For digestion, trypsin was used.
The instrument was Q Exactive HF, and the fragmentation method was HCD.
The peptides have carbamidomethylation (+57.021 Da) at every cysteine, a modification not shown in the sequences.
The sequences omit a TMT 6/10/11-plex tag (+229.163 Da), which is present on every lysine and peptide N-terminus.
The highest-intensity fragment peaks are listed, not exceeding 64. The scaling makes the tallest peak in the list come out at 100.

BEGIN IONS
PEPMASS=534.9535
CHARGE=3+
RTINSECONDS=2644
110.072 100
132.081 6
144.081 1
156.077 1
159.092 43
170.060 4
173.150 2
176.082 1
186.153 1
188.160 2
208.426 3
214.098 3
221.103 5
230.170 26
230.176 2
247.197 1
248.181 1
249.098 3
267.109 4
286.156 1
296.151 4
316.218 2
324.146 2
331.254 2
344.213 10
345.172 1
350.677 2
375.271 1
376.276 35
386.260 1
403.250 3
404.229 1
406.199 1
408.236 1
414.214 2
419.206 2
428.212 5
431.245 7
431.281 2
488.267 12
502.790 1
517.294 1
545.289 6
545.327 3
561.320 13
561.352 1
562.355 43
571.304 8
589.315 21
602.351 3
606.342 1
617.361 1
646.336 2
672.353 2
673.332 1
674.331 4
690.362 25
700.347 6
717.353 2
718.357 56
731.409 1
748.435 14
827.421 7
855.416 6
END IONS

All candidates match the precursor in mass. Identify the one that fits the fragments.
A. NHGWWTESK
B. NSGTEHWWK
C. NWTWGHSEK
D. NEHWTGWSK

Option B. Counting the matched b and y ions gives 2 for A, 10 for B, 2 for C and 3 for D.

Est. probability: 99%
What each peak is: immonium H 110.072, immonium W 159.092, whole tag 230.170, int EH-H2O 249.098, int EH 267.109, int HW-CO 296.151, a1 316.218, int HW 324.146, b1 344.213, y1 376.276, a2 403.250, b2-NH3 414.214, b6-H2O²⁺ 419.206, b6²⁺ 428.212, b2 431.245, b3 488.267, y2-NH3 545.327, a4 561.320, y2 562.355, b4-H2O 571.304, b4 589.315, a5 690.362, b5-H2O 700.347, b5 718.357, y3-NH3 731.409, y3 748.435, a6 827.421, b6 855.416